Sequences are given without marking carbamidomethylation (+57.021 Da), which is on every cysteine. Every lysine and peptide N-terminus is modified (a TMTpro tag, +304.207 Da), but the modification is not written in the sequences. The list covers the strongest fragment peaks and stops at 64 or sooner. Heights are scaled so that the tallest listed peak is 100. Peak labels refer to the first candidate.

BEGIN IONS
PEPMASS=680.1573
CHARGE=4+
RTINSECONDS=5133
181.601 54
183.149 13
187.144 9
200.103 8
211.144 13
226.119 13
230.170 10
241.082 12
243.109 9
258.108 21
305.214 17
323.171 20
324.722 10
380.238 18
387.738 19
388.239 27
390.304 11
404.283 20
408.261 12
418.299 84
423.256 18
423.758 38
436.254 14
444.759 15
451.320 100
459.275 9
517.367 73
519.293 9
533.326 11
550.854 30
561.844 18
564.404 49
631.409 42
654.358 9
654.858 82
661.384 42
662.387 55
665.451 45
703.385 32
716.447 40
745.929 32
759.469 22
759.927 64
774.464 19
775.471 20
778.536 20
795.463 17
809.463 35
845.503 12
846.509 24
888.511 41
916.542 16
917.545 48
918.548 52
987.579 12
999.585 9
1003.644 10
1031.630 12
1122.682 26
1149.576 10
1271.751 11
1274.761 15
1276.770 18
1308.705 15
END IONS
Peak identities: 305.214 (cleaved tag); 323.171 (PPQ internal); 390.304 (a1); 418.299 (b1); 436.254 (PPQL internal); 451.320 (y1); 517.367 (b2); 550.854 (y7++); 564.404 (y2); 631.409 (b3); 665.451 (y3); 759.469 (b4); 778.536 (y4); 888.511 (b5); 987.579 (b6); 1003.644 (y6); 1308.705 (b9)
Assignment: LVNQEVLADPLVPPQLTIK with a sodium ion in place of a proton (+21.982 Da); the site is not settled [90%]
Protein match: NADH-ubiquinone oxidoreductase 75 kDa subunit, mitochondrial (Ndufs1, Q91VD9) | Taxon: Mus musculus

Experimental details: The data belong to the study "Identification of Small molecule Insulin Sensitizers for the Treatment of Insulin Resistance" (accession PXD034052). The sample comes from Mus musculus. Protease used: trypsin. The spectra come from Orbitrap Eclipse, and fragmentation was by HCD.